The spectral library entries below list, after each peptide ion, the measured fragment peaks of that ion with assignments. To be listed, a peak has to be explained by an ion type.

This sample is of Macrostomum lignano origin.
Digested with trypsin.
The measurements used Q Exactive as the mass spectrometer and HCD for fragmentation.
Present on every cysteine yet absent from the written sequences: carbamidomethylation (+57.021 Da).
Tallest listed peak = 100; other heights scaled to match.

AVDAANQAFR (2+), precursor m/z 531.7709
101.0715 / 10 <immonium Q>
120.0810 / 8 <immonium F>
143.1180 / 100 <a2>
159.0766 / 7 <internal-DA-28>
171.1129 / 34 <b2>
175.1191 / 21 <y1>
187.0713 / 11 <internal-DA>
215.1029 / 11 <internal-VD>
258.1089 / 8 <internal-DAA>
286.1396 / 24 <b3>
322.1874 / 7 <y2>
393.2246 / 9 <y3>
521.2823 / 7 <y4>
635.3262 / 19 <y5>
706.3642 / 28 <y6>
777.4009 / 27 <y7>
875.4014 / 5 <y8-17>
892.4280 / 73 <y8>
How sure: very high, 99%

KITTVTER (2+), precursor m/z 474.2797
101.1079 / 6 <a1>
102.0555 / 8 <immonium E>
112.0874 / 7 <immonium R-17>
158.0925 / 8 <y1-17>
175.1191 / 49 <y1>
224.1758 / 7 <b2-18>
225.1602 / 6 <b2-17>
242.1864 / 7 <b2>
388.1826 / 7 <y3-17>
504.2779 / 8 <y4>
605.3260 / 17 <y5>
706.3737 / 100 <y6>
819.4582 / 34 <y7>
How sure: very high, 99%

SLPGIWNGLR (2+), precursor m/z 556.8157
127.0868 / 13 <internal-PG-28>
143.1181 / 10 <internal-GI-28>
155.0816 / 92 <internal-PG>
158.0924 / 5 <y1-17>
159.0918 / 9 <immonium W>
171.1131 / 6 <internal-GI>
173.1287 / 100 <a2>
175.1191 / 32 <y1>
183.1493 / 6 <internal-LP-28>
201.1237 / 19 <b2>
211.1446 / 5 <internal-LP>
268.1657 / 27 <internal-LPG>
345.2245 / 16 <y3>
456.7563 / 56 <y8^2>
459.2678 / 25 <y4>
628.3203 / 4 <y5-17>
645.3474 / 78 <y5>
758.4317 / 22 <y6>
815.4533 / 65 <y7>
912.5061 / 48 <y8>
How sure: very high, 99%